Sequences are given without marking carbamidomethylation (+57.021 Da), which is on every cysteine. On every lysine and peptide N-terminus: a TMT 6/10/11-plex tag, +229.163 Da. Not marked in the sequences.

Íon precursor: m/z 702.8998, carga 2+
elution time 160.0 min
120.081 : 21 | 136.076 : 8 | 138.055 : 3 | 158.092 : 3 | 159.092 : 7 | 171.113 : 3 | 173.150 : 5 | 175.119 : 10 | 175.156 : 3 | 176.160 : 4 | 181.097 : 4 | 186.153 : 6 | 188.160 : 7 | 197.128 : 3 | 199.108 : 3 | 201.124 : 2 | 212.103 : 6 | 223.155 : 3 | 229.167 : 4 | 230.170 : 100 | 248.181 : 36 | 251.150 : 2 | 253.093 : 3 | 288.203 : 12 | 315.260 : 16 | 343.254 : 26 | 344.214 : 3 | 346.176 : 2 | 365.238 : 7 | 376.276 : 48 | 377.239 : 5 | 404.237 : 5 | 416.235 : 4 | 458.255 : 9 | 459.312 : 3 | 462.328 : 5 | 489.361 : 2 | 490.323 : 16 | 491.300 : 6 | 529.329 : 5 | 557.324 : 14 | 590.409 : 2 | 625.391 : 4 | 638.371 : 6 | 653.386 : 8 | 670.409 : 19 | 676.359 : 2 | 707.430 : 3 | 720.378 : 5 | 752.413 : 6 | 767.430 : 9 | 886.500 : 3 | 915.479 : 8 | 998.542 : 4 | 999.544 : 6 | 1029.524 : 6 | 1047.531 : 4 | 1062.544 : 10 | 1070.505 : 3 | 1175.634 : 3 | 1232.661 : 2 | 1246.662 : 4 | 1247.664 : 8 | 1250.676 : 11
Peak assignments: 376.276 (y1 +K); 491.300 (y2 +D); 638.371 (y3 +F); 752.413 (y4 +N); 915.479 (y5 +Y); 1062.544 (y6 +F); 343.254 (b1 +L); 490.323 (b2 +F); 653.386 (b3 +Y); 767.430 (b4 +N); 1029.524 (b6 +FD); 315.260 (a1); 462.328 (a2); 625.391 (a3); 120.081 (imm(F)); 136.076 (imm(Y)); 230.170 (intact tag)
Candidates, best first:
1) LFYNFDK - near certain
Modified residues: only the fixed ones; Formula: C63[13C]8H103N11[15N]2O16; Calculated monoisotopic mass: 1403.7855 Da; Mass error: -0.3 ppm; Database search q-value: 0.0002; Species: Homo sapiens; Observed mass: 1403.785 Da; Order taken from the database: none

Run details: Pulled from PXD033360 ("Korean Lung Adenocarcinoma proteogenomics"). Sample species: Homo sapiens. Conditions of this sample: material: lung tissue; clinical group: never-smoker lung adenocarcinoma without EGFR or ALK alteration; extract: tryptic peptides, high-pH reversed-phase fraction, global proteome; fraction: 1. The protease used was trypsin. The peptide ions were fragmented by HCD; the mass spectrometer was Q Exactive.